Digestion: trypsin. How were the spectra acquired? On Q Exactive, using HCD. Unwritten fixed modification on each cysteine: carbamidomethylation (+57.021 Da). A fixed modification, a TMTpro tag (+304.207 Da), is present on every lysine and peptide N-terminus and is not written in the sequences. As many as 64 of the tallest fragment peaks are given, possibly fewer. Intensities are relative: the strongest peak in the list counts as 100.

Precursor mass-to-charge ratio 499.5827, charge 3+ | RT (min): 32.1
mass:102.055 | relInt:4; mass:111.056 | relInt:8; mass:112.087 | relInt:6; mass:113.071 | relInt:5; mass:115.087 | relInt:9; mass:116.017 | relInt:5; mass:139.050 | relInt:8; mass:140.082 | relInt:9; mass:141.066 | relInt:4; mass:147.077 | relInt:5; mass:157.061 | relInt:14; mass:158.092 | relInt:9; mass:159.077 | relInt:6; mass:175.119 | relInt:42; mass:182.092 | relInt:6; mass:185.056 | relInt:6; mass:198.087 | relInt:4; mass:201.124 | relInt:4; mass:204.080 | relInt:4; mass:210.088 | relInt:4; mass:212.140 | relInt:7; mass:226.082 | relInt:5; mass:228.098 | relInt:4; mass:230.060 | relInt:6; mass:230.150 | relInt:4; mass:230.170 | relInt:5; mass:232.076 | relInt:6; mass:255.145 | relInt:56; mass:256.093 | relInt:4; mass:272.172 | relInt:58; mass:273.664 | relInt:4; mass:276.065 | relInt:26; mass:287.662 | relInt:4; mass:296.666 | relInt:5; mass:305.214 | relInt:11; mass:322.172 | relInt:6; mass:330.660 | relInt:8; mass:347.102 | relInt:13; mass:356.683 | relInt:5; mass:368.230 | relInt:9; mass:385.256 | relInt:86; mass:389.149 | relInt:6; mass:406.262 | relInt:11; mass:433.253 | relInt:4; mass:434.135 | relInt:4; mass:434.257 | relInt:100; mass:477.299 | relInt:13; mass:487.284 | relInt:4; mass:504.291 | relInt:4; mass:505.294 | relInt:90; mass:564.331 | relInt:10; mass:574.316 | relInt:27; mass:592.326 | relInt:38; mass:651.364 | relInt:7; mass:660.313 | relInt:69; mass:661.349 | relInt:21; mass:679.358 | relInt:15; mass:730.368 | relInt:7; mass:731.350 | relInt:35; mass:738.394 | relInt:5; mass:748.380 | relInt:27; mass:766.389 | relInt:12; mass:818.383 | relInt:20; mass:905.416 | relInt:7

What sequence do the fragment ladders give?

The precursor at m/z 499.5827, charge 3+, has a neutral mass of 1495.726 Da.

Stepping through the y ions from the C-terminus, beginning from water plus a proton (19.018):
y1 175.119: +156.101 = R
y2 272.172: +97.053 = P
y3 385.256: +113.084 = L/I
y5 660.313: +275.057 = possibly C(+57.02) + D
y6 731.350: +71.037 = A
y7 818.383: +87.033 = S
y8 905.416: +87.033 = S
Step from the last y ion to MH+: 591.32 = possibly T + W, after taking off the terminal +304.21

b series, read from the N-terminus, beginning at a proton (1.007):
b1 434.257: +433.250 = E with the terminal +304.21
b2 505.294: +71.037 = A
b3 592.326: +87.032 = S
b4 679.358: +87.032 = S
b5 766.389: +87.031 = S

What the steps support is EASSSA{275.057}LPR; they leave the rest open. Leu and Ile weigh the same, so both are written L.

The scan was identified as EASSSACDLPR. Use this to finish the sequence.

275.057 = C[+57.0215]D (calculated 275.058)
The peptide's calculated mass is 1495.726 Da.

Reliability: 99%
Annotation:
y1: 175.119
y2: 272.172
y3: 385.256
y5: 660.313
y5^2: 330.660
y6: 731.350
y7: 818.383
y8: 905.416
b1: 434.257
b2: 505.294
b3: 592.326
b4: 679.358
b5: 766.389
y1-17: 158.092
y2-17: 255.145
y3-17: 368.230
b2-18: 487.284
b3-18: 574.316
b4-18: 661.349
b5-18: 748.380
a1: 406.262
a2: 477.299
a3: 564.331
a4: 651.364
a5: 738.394
int. AS-18: 141.066
int. AS: 159.077
int. AC-28: 204.080
int. AC: 232.076
int. CD: 276.065
int. ACD: 347.102
int. CDL: 389.149
int. SACD: 434.135
imm(E): 102.055
imm(R-17): 112.087
cleaved tag: 305.214